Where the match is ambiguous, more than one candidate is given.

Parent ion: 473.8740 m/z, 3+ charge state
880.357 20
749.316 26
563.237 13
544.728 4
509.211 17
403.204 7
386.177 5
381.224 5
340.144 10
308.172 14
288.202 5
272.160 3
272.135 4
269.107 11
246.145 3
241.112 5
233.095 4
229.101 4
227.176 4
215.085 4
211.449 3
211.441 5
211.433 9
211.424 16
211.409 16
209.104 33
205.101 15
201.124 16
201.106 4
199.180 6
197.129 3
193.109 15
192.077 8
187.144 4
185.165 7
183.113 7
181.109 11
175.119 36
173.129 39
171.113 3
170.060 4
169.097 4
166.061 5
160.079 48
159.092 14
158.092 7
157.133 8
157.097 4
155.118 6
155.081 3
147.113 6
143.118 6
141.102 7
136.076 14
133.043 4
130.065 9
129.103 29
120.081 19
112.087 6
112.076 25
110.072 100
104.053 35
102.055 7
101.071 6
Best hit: MTVAHMWC[Carbamidomethyl]NNR (confident, 99%)
Mods: carbamidomethylation on C8
Precursor mass error: -0.3 ppm
Share of listed intensity explained: 44%
Bond coverage: 8 of 10
Residues whose order the peaks leave open: M1-T2
Marked peaks:
m/z 104.053: immonium M
m/z 110.072: immonium H
m/z 112.087: immonium R-NH3
m/z 133.043: immonium C(cam)
m/z 158.092: y1-NH3
m/z 159.092: immonium W
m/z 175.119: y1
m/z 205.101: a2
m/z 215.085: b2-H2O
m/z 233.095: b2
m/z 272.135: y2-NH3
m/z 272.160: internal TVA
m/z 308.172: internal VAH
m/z 340.144: internal AHM
m/z 386.177: y3-NH3
m/z 403.204: b4
m/z 509.211: b8++
m/z 544.728: y8++
m/z 563.237: y4
m/z 749.316: y5
m/z 880.357: y6

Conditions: This one is from Macrostomum lignano. Sample conditions: strain: DV1. Proteins were subjected to digestion with trypsin. MS/MS on Q Exactive, fragmentation by HCD.